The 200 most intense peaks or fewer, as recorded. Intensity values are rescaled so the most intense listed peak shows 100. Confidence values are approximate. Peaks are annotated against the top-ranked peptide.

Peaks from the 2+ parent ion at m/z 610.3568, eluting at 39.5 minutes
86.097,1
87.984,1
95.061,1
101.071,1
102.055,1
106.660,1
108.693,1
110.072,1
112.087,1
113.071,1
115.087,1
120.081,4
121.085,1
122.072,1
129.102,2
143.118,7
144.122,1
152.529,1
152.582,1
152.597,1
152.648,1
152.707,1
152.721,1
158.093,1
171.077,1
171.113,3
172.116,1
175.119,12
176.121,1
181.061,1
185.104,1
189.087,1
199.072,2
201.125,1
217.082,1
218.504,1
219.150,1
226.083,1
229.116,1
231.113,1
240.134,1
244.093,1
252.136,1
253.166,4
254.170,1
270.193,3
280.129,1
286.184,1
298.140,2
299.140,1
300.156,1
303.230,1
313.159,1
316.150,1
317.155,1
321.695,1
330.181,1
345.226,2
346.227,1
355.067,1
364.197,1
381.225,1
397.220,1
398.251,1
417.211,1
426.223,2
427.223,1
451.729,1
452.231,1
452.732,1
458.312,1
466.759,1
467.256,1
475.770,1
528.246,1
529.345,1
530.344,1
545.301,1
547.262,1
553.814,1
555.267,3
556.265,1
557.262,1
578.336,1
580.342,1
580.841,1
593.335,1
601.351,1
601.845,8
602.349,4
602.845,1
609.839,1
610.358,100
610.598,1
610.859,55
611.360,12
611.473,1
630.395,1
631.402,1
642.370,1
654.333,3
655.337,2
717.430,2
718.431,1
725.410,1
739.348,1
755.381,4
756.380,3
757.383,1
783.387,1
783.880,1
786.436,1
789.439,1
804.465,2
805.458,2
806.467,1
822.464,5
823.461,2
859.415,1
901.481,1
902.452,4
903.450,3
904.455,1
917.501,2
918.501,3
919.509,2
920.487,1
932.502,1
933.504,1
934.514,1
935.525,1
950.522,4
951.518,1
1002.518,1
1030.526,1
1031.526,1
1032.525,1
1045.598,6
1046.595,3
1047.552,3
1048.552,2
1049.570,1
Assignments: y1 at 175.119 | y4 at 578.336 | y5 at 725.410 | y6 at 822.464 | y7 at 950.522 | y7 2+ at 475.770 | y8 2+ at 553.814 | b2 at 270.193 | b3 at 398.251 | b5 at 642.370 | b5 2+ at 321.695 | b6 at 789.439 | b7 at 917.501 | b8 at 1045.598 | y1-NH3 at 158.093 | y2-NH3 at 286.184 | y7-NH3 at 933.504 | y8-NH3 2+ at 545.301 | b2-NH3 at 253.166 | b3-NH3 at 381.225 | prec-H2O 2+ at 601.351 | prec-NH3 2+ at 601.845 | prec 2+ at 610.358 | L/I immonium at 86.097 | Q immonium at 101.071 | R-NH3 immonium at 112.087 | F immonium at 120.081 | F immonium M+1 at 121.085 | y1 M+1 at 176.121 | b2-NH3 M+1 at 254.170 | prec-NH3 2+ M+1 at 602.349 | prec-NH3 2+ M+2 at 602.845 | prec 2+ M+1 at 610.859 | prec 2+ M+2 at 611.360 | y6 M+1 at 823.461 | y7-NH3 M+1 at 934.514 | y7-NH3 M+2 at 935.525 | y7 M+1 at 951.518 | b8 M+1 at 1046.595
Peptide call: LRQPFFQKR
Confidence in the match: 99%
Elemental formula: C57H90N18O12
Monoisotopic mass: 1218.6986 Da
Matched intensity: 69%
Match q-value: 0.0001

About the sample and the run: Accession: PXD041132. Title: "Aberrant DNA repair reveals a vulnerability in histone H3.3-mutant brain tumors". In terms of species, the sample is from Homo sapiens. Sample details: strain: U2OS; material: cells (histone gel bands from total extract). Protease for the digest: trypsin. Fragmentation by HCD; spectra measured on Q Exactive HF.